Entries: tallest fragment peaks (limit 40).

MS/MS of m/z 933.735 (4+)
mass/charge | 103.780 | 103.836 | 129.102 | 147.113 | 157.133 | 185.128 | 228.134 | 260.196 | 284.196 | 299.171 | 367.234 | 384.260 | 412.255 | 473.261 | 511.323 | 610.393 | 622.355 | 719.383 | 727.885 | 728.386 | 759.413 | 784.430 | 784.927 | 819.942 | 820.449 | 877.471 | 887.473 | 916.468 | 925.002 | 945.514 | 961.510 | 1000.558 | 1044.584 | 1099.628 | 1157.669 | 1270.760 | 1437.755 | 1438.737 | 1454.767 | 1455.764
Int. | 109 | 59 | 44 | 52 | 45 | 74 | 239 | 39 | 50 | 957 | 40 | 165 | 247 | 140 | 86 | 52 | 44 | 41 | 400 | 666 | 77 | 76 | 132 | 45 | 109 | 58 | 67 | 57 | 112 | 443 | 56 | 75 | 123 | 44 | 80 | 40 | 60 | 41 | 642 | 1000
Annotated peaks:
| m/z | ion |
|---|---|
| 147.113 | y1 +K |
| 945.514 | y9 |
| 473.261 | y9²⁺ |
| 1044.584 | y10 +V |
| 1157.669 | y11 +I |
| 1270.760 | y12 +L |
| 185.128 | b2 +AL |
| 284.196 | b3 +V |
| 412.255 | b4 +Q |
| 511.323 | b5 +V |
| 610.393 | b6 +V |
| 129.102 | y1-H2O |
| 157.133 | a2 |
| 384.260 | a4 |
Proposed sequence: ALVQVVNC[+47.9847]NGERVFDGELQEGGVLIVPQNFAVAAK - 0.30

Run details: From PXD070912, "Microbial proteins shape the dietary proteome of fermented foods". Sample details: material: tempeh; extract: SDS lysate, S-Trap tryptic peptides. Proteins were subjected to digestion with trypsin. Run on Orbitrap Exploris 480, fragmented with HCD.